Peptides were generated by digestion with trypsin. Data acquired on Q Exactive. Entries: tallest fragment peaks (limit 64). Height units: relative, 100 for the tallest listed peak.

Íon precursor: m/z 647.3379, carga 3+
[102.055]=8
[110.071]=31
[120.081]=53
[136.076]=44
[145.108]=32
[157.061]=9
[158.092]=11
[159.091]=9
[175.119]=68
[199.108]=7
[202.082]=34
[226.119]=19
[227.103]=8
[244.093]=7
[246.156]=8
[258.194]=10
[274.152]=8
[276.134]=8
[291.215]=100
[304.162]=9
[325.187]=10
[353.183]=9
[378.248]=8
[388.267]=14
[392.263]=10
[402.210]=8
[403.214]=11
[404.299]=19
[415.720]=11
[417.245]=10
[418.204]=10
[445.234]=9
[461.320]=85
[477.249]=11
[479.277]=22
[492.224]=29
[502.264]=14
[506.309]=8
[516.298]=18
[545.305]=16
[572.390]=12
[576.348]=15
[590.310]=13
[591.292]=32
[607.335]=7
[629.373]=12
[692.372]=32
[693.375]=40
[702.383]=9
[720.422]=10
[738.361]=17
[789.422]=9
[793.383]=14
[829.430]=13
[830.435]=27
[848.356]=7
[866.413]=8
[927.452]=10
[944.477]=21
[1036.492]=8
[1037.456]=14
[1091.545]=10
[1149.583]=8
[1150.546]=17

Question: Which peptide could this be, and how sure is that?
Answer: [iTRAQ4plex]-SMEVFQEPQLQGMK[iTRAQ4plex]
ID confidence: 90%

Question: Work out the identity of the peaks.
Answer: {"102.055": "E immonium", "120.081": "F immonium", "145.108": "tag ion", "291.215": "y1", "479.277": "y3", "492.224": "b3", "590.310": "y4-NH3", "591.292": "b4", "607.335": "y4", "720.422": "y5", "738.361": "b5", "866.413": "b6"}

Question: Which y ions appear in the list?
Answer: y1, y3, y4 and y5.

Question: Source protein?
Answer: SPATA31 subfamily H member 1 (Spata31h1, A0A1W2P6U8), residues 1687 to 1700.